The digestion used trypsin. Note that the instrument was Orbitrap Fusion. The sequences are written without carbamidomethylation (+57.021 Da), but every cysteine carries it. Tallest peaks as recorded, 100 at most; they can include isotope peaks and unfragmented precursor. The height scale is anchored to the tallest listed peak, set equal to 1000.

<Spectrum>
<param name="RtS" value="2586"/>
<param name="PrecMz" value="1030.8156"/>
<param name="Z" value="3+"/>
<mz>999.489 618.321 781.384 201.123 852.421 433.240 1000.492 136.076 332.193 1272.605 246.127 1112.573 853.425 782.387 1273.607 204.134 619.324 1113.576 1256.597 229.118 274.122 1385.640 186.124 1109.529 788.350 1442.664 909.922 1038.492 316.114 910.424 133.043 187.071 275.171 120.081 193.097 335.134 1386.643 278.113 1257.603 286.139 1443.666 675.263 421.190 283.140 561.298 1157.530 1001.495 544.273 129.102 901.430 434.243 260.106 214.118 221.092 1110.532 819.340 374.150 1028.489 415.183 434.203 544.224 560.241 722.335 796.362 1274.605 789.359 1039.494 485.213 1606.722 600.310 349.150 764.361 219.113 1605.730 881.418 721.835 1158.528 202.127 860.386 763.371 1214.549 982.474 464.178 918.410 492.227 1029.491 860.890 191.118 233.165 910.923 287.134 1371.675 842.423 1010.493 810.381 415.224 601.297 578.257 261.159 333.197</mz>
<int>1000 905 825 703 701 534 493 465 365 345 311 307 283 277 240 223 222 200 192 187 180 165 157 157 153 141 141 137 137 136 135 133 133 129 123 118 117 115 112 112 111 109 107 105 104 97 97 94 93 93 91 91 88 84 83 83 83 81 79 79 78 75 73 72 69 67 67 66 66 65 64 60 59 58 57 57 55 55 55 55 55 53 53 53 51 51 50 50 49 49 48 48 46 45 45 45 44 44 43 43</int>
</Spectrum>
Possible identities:
* DIGEEMLLHAFEGYNVCIFAYGQTGAGK | 0.99
PTMs: only the fixed ones
Elemental formula: C138H204N34O43S2
Intensity explained: 93%
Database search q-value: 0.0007
Stretches of unproven order: D1-I2, G27-K28
Annotation: 999.489: y10, 618.321: y7, 781.384: y8, 201.123: a2, 852.421: y9, 433.240: y5, 1000.492: y10 isotope, 136.076: Y immonium, 332.193: y4, 1272.605: y12, 246.127: CI-28 internal, 1112.573: y11, 853.425: y9 isotope, 782.387: y8 isotope, 1273.607: y12 isotope, 204.134: y2, 619.324: y7 isotope, 1113.576: y11 isotope, 1256.597: b11, 229.118: b2, 274.122: CI internal, 1385.640: b12, 186.124: y2-18, 1109.529: b10, 788.350: b7, 1442.664: b13, 909.922: b16^2+, 1038.492: b9, 316.114: GEE internal, 910.424: b16^2+ isotope, 133.043: C(cam) immonium, 187.071: GE internal, 275.171: y3, 120.081: F immonium, 193.097: GY-28 internal, 335.134: GYN internal, 1386.643: b12 isotope, 278.113: YN internal, 1257.603: b11 isotope, 286.139: b3, 1443.666: b13 isotope, 675.263: b6, 421.190: CIF internal, 561.298: y6, 1001.495: y10 2nd isotope, 544.273: y6-17, 129.102: y1-18, 901.430: b8, 434.243: y5 isotope, 260.106: VC internal, 214.118: NV internal, 221.092: GY internal, 1110.532: b10 isotope, 374.150: NVC internal, 415.183: b4, 434.203: GYNV internal, 544.224: b5, 722.335: b13^2+ isotope, 1274.605: y12 2nd isotope, 789.359: b7 isotope, 1039.494: b9 isotope, 485.213: HAFE internal, 1606.722: b14 isotope, 600.310: y7-18, 349.150: YGQ internal, 764.361: y8-17, 219.113: AF internal, 1605.730: b14, 721.835: b13^2+, 202.127: a2 isotope, 860.386: b15^2+, 763.371: y8-18, 464.178: EGYN internal, 492.227: CIFA internal, 860.890: b15^2+ isotope, 191.118: AF-28 internal, 233.165: IF-28 internal, 910.923: b16^2+ 2nd isotope, 287.134: GQT internal, 1371.675: y13, 1010.493: a9, 601.297: y7-17, 261.159: IF internal, 333.197: y4 isotope